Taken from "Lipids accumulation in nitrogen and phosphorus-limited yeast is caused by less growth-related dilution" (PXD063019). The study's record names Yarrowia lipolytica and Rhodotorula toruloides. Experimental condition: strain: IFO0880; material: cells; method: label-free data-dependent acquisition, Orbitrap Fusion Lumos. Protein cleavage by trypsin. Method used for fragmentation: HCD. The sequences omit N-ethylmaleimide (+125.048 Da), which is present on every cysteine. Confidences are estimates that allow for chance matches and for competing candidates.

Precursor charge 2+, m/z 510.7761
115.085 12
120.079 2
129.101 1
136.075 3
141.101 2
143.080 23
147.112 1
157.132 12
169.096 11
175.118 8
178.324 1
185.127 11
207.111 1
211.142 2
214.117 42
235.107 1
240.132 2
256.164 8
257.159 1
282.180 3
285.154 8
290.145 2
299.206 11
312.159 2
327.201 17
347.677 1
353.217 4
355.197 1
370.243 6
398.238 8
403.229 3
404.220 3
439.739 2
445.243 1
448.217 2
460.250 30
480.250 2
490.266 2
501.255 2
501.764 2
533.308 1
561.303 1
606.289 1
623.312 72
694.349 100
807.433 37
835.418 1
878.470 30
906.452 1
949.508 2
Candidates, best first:
1) AAALAYGLDR (99%)
Elemental formula: C45H73N13O14
Matched intensity: 89%
Bond coverage: 9 of 9
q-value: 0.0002
Measured neutral mass: 1019.538 Da
Termini: one end was not made by the enzyme
Residues whose order the peaks leave open: none
Interpreted peaks: 175.118 y1+, 290.145 y2+, 403.229 y3+, 460.250 y4+, 623.312 y5+, 312.159 y5++, 694.349 y6+, 347.677 y6++, 807.433 y7+, 404.220 y7++, 878.470 y8+, 439.739 y8++, 949.508 y9+, 143.080 b2+, 214.117 b3+, 327.201 b4+, 398.238 b5+, 561.303 b6+, 606.289 y5-NH3+, 115.085 a2+, 299.206 a4+, 370.243 a5+, 533.308 a6+, 157.132 int. AL-CO, 185.127 int. AL, 207.111 int. AY-CO, 235.107 int. AY, 256.164 int. AAL, 136.075 imm Y